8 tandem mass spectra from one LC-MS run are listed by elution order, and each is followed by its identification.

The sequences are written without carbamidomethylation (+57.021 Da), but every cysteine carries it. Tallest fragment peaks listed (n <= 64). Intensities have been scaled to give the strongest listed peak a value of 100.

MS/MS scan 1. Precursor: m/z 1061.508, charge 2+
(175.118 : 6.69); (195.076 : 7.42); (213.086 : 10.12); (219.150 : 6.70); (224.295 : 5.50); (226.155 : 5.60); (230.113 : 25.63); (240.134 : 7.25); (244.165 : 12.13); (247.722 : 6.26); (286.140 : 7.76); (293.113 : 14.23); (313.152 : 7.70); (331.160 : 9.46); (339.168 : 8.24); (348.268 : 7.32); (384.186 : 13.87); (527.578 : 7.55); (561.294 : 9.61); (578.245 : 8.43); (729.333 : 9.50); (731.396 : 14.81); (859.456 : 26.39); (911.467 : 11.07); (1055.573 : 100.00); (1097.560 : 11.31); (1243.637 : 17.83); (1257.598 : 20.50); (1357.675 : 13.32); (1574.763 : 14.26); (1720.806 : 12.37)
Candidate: TQTAFSENGMPVGAGLEDLGK - good
Bonds covered: 9 of 20 | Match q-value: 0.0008
What each peak is:
- 1055.573: y(11)
- 859.456: y(9)
- 230.113: b(2)
- 1243.637: y(13)
- 731.396: y(7)
- 384.186: b(4)-H2O
- 1357.675: y(14)
- 1720.806: y(17)
- 213.086: b(2)-NH3
- 561.294: y(5)
- 331.160: b(3)
- 286.140: int(DLG)
- 313.152: b(3)-H2O

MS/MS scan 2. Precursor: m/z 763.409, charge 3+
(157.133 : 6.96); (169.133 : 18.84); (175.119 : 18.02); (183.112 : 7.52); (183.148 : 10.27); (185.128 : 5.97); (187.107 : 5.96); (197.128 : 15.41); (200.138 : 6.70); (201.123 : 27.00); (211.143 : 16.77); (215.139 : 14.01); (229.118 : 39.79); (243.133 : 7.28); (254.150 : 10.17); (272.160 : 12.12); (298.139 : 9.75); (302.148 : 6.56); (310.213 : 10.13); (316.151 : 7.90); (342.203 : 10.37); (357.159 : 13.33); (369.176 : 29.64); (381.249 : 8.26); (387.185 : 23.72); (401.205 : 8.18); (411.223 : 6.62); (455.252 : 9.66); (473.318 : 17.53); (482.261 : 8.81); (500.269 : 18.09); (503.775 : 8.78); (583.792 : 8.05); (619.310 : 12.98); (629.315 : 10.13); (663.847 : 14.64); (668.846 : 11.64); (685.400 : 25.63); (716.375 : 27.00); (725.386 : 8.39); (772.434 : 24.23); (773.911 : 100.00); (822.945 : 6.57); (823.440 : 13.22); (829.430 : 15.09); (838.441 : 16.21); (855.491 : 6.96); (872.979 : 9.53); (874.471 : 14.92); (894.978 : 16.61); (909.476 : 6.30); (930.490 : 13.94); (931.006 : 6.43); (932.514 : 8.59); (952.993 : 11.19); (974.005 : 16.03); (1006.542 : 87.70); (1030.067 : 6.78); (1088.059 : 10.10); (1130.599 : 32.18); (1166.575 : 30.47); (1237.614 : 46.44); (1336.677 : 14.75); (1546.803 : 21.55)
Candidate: IDLSALEPLVACPHSPDAVKR - firm
Bonds covered: 17 of 20 | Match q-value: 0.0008
What each peak is:
- 773.911: y(14)++
- 1006.542: y(9)
- 1237.614: y(11)
- 229.118: b(2)
- 1166.575: y(10)
- 201.123: a(2)
- 716.375: y(13)-H2O++
- 685.400: y(6)
- 772.434: y(7)
- 387.185: int(DLSA)
- 1546.803: y(14)
- 500.269: b(5)
- 175.119: y(1)
- 473.318: y(4)
- 211.143: int(PL)
- 894.978: y(16)++
- 838.441: y(15)++
- 974.005: y(18)++
- 829.430: y(15)-H2O++
- 1336.677: y(12)
- 215.139: int(LE-CO)
- 930.490: y(17)++
- 619.310: y(11)++
- 272.160: int(LSA)
- 668.846: y(12)++
- 342.203: b(3)
- 183.148: int(PL-CO)
- 254.150: int(LSA-H2O)
- 310.213: int(PLV)
- 1088.059: y(20)++
- 298.139: int(DLS-H2O)
- 455.252: y(8)++
- 482.261: b(5)-H2O
- 503.775: y(9)++
- 725.386: y(13)++
- 381.249: int(PLVA)
- 401.205: int(SALE)
- 583.792: y(10)++
- 316.151: int(DLS)
- 243.133: int(LE)
- 157.133: int(AL-CO)
- 411.223: b(4)-H2O
- 909.476: y(8)
- 185.128: int(AL)

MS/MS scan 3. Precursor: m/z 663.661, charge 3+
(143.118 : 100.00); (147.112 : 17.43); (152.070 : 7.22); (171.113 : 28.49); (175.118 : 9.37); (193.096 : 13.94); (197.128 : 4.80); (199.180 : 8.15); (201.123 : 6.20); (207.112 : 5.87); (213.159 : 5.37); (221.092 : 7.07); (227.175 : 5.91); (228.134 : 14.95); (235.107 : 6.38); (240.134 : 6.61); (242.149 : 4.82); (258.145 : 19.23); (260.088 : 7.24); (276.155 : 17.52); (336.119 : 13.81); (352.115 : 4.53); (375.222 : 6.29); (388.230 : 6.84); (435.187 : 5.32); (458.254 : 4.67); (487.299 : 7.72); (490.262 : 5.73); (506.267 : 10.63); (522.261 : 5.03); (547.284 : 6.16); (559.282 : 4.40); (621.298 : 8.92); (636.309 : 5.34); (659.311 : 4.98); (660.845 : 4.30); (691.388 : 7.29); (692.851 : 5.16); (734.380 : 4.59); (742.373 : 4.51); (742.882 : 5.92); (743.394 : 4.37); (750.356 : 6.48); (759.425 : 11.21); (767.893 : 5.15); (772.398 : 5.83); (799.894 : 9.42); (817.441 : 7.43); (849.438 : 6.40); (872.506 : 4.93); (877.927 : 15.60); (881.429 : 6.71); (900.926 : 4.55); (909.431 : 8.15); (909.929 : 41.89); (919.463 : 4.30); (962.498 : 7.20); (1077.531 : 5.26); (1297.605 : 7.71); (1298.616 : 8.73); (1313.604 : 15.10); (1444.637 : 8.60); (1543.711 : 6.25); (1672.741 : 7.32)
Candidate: GIGYDVLTDRYVDM[Oxidation]VEK - firm
Bonds covered: 10 of 16 | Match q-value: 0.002
What each peak is:
- 143.118: a(2)
- 909.929: y(15)++
- 171.113: b(2)
- 258.145: y(2)-H2O
- 276.155: y(2)
- 147.112: y(1)
- 877.927: y(15)-CH4SO++
- 228.134: b(3)
- 193.096: int(GY-CO)
- 336.119: int(GYD)
- 799.894: y(13)++
- 221.092: int(GY)
- 881.429: y(14)++
- 375.222: y(3)
- 213.159: int(VL)
- 636.309: y(10)++
- 435.187: int(GYDV)
- 692.851: y(11)++
- 767.893: y(13)-CH4SO++
- 522.261: y(4)
- 900.926: y(15)-H2O++
- 742.373: y(12)++
- 660.845: y(11)-CH4SO++

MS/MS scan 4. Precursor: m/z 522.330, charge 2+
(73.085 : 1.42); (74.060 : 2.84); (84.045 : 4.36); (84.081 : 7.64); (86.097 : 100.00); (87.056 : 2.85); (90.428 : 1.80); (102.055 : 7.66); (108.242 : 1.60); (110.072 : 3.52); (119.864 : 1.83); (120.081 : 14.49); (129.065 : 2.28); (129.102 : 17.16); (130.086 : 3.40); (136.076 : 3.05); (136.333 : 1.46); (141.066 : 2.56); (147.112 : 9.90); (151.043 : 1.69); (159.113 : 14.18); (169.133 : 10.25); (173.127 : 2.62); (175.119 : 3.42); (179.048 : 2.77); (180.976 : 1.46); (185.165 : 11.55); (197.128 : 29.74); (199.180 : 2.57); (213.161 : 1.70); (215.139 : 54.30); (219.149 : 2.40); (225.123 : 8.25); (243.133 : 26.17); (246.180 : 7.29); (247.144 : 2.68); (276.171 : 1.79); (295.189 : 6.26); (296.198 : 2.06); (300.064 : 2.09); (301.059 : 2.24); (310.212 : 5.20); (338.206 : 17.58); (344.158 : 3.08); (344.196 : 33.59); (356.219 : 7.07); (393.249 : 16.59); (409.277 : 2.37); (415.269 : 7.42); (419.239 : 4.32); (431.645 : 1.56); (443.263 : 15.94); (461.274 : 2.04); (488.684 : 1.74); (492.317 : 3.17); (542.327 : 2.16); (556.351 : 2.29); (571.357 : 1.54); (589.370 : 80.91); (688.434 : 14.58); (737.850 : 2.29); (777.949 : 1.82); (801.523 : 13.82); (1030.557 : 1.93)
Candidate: ELLVPVFVK - firm
Bonds covered: 7 of 8 | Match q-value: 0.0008
What each peak is:
- 86.097: immonium L/I
- 589.370: y(5)
- 215.139: a(2)
- 344.196: int(PVF)
- 197.128: int(VP)
- 243.133: b(2)
- 338.206: b(3)-H2O
- 129.102: y(1)-H2O
- 393.249: y(3)
- 443.263: int(VPVF)
- 688.434: y(6)
- 120.081: immonium F
- 801.523: y(7)
- 185.165: int(LV-CO)
- 169.133: int(VP-CO)
- 147.112: y(1)
- 225.123: b(2)-H2O
- 102.055: a(1)
- 84.081: immonium K-NH3
- 246.180: y(2)
- 356.219: b(3)
- 295.189: y(5)++
- 310.212: int(LVP)
- 84.045: immonium E-H2O
- 130.086: y(1)-NH3
- 492.317: y(4)
- 247.144: int(VF)
- 219.149: int(VF-CO)
- 409.277: int(LVPV)
- 296.198: int(VPV)
- 213.161: int(LV)

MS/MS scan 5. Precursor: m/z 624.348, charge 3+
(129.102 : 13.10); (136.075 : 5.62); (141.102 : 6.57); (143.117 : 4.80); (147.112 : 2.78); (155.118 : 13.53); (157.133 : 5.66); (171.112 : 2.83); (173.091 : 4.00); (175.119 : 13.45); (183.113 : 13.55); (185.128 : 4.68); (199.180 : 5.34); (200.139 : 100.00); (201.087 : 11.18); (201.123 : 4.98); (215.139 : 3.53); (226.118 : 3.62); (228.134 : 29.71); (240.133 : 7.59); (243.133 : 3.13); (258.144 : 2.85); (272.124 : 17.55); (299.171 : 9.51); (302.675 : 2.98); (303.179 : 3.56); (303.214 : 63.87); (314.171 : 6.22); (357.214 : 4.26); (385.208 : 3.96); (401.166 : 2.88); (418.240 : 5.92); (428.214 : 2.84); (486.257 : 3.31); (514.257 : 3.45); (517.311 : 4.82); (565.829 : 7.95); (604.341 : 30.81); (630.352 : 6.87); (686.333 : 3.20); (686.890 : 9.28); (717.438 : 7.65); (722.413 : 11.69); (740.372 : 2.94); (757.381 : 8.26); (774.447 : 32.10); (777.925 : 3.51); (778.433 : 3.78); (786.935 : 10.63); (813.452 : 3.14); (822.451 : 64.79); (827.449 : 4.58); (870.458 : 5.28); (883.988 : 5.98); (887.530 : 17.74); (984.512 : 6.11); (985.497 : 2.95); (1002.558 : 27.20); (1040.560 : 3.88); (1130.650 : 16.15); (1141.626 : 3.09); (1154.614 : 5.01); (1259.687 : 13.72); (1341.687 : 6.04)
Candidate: NIAEALEKDLGISVDKR - firm
Bonds covered: 15 of 16 | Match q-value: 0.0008
What each peak is:
- 200.139: a(2)
- 822.451: y(15)++
- 303.214: y(2)
- 774.447: y(7)
- 604.341: y(5)
- 228.134: b(2)
- 1002.558: y(9)
- 887.530: y(8)
- 272.124: int(AEA)
- 1130.650: y(10)
- 1259.687: y(11)
- 183.113: int(IS-H2O)
- 175.119: y(1)
- 722.413: y(13)++
- 201.087: int(AE)
- 786.935: y(14)++
- 299.171: b(3)
- 686.890: y(12)++
- 565.829: y(10)++
- 240.133: int(EK-H2O)
- 630.352: y(11)++
- 314.171: int(IAE)
- 418.240: y(3)
- 157.133: int(IA-CO)
- 1154.614: b(11)
- 201.123: int(IS)
- 517.311: y(4)
- 143.117: int(LG-CO)
- 185.128: int(IA)
- 357.214: int(KDL)
- 173.091: int(AE-CO)
- 385.208: int(IAEA)
- 778.433: y(14)-H2O++ M+1
- 215.139: int(LE-CO)
- 777.925: y(14)-H2O++
- 486.257: int(LEKD)
- 813.452: y(15)-H2O++
- 243.133: int(LE)
- 302.675: y(5)++
- 258.144: int(EK)
- 428.214: b(4)
- 171.112: int(LG)

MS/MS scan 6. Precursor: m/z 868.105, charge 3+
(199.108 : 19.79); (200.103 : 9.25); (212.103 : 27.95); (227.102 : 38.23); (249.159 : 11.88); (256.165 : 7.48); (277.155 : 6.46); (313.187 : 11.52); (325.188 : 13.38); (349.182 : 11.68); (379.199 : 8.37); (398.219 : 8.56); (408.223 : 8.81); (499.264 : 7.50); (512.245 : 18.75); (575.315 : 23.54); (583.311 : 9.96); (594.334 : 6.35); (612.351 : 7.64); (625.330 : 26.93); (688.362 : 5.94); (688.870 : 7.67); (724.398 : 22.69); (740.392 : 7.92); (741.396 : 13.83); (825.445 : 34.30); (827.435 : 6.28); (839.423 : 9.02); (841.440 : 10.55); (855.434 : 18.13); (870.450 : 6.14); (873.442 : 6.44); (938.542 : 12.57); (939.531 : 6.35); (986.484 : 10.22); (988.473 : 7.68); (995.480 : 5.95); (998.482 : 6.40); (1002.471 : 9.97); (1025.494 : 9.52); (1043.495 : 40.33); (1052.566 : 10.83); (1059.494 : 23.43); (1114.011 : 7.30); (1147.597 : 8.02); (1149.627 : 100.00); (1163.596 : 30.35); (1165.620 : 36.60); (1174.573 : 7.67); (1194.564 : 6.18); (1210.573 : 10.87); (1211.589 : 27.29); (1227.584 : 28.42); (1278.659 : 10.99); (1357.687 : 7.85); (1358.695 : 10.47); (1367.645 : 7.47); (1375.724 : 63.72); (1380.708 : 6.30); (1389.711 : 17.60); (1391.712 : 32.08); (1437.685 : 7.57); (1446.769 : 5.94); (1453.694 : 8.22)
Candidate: FLHTLENM[Oxidation]GPAPEPNLTVLYSSR - firm
Bonds covered: 18 of 22 | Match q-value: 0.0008
What each peak is:
- 1149.627: y(10)
- 1375.724: y(12)
- 227.102: int(PE)
- 825.445: y(7)
- 1227.584: b(11)
- 212.103: int(PN)
- 625.330: y(5)
- 575.315: y(10)++
- 1059.494: b(9)
- 724.398: y(6)
- 199.108: int(PE-CO)
- 512.245: y(4)
- 855.434: b(7)
- 741.396: b(6)
- 325.188: int(PNL)
- 938.542: y(8)
- 249.159: int(LY-CO)
- 349.182: y(3)
- 1278.659: y(11)
- 1210.573: b(11)-NH3
- 1052.566: y(9)
- 1358.695: y(12)-NH3
- 1002.471: b(8)
- 398.219: b(3)
- 1453.694: b(13)
- 688.870: y(12)++ M+1
- 612.351: b(5)
- 499.264: b(4)
- 277.155: int(LY)
- 594.334: b(5)-H2O
- 827.435: a(7)
- 688.362: y(12)++
- 1446.769: y(13)

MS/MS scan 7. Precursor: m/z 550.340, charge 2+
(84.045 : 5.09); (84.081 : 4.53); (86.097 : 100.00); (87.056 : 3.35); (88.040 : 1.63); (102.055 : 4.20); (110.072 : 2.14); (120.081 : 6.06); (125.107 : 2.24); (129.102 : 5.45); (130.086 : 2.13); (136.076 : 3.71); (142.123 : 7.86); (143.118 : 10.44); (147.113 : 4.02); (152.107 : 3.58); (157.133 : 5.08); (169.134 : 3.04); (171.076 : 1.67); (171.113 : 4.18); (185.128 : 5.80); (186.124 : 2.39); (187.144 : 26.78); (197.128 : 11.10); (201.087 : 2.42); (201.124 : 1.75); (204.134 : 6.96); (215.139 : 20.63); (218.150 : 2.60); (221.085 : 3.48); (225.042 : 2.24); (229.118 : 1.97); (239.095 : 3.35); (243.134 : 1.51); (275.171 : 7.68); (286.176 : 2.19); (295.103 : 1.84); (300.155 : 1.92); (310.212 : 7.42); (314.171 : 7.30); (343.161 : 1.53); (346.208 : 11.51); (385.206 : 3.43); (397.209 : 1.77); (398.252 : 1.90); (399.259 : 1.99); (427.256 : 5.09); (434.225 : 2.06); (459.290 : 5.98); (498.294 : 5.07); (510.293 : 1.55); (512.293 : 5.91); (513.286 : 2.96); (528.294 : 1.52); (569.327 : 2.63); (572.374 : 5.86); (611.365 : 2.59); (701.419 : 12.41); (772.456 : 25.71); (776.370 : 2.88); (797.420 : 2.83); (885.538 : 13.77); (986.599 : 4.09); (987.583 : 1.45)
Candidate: LTIAELLAAGK - firm
Bonds covered: 9 of 10 | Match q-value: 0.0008
What each peak is:
- 86.097: immonium L/I
- 187.144: a(2)
- 772.456: y(8)
- 215.139: b(2)
- 885.538: y(9)
- 701.419: y(7)
- 346.208: y(4)
- 197.128: b(2)-H2O
- 275.171: y(3)
- 310.212: b(3)-H2O
- 314.171: int(IAE)
- 204.134: y(2)
- 459.290: y(5)
- 572.374: y(6)
- 185.128: int(IA)
- 129.102: y(1)-H2O
- 427.256: int(IAEL)
- 84.045: immonium E-H2O
- 157.133: int(IA-CO)
- 84.081: immonium K-NH3
- 102.055: immonium E
- 147.113: y(1)
- 201.087: int(AE)
- 186.124: y(2)-H2O
- 286.176: int(TIA)
- 130.086: y(1)-NH3
- 399.259: b(4)
- 510.293: b(5)-H2O
- 243.134: int(EL)

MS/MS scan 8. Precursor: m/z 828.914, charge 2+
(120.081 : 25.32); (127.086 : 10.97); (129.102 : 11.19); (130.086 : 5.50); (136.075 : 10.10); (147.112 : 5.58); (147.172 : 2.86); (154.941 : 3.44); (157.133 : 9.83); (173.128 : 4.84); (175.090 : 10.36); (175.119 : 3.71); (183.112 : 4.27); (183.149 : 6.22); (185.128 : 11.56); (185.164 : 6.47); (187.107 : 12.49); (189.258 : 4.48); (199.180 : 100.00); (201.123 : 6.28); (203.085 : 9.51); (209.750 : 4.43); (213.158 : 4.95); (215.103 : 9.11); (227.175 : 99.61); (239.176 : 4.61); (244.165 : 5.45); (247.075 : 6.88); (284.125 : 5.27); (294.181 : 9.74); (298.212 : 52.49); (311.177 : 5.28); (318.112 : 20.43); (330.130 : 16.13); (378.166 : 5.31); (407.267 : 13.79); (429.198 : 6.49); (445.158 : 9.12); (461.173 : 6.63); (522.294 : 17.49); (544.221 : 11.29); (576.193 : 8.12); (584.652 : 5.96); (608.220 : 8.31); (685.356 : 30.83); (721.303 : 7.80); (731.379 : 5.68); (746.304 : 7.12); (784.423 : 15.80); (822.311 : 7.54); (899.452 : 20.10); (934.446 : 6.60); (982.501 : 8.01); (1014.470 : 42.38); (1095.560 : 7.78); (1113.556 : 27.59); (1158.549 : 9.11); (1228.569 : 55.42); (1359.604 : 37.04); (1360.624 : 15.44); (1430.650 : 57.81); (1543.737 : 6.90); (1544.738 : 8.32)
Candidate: ILAMDVDDVYDLFK - firm
Bonds covered: 13 of 13 | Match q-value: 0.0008
What each peak is:
- 199.180: a(2)
- 227.175: b(2)
- 1430.650: y(12)
- 1228.569: y(10)
- 298.212: b(3)
- 1014.470: y(8)
- 1359.604: y(11)
- 685.356: y(5)
- 1113.556: y(9)
- 120.081: immonium F
- 318.112: int(AMD)
- 899.452: y(7)
- 522.294: y(4)
- 330.130: int(DVD)
- 784.423: y(6)
- 407.267: y(3)
- 187.107: int(DV-CO)
- 185.128: int(LA)
- 129.102: y(1)-H2O
- 175.090: int(AM-CO)
- 136.075: immonium Y
- 157.133: int(LA-CO)
- 294.181: y(2)
- 203.085: int(AM)
- 445.158: int(DVDD)
- 215.103: int(DV)
- 1544.738: y(13) M+1
- 1543.737: y(13)
- 247.075: int(MD)
- 461.173: int(MDVD)
- 429.198: int(VDDV)
- 147.112: y(1)
- 130.086: y(1)-NH3
- 378.166: int(DVY)

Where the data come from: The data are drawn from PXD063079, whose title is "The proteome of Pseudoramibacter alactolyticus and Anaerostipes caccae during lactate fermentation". Organisms in this study: Anaerostipes caccae and Pseudoramibacter alactolyticus. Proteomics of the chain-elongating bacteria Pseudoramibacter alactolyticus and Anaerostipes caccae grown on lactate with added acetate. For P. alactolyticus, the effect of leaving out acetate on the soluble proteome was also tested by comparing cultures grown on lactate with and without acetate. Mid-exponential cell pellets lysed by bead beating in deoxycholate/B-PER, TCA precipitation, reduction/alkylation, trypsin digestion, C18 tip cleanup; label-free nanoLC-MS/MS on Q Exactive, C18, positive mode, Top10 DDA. Recorded for this sample: material: cells; time: mid-exponential phase. The digestion used trypsin. Mass spectrometer Q Exactive, fragmentation HCD.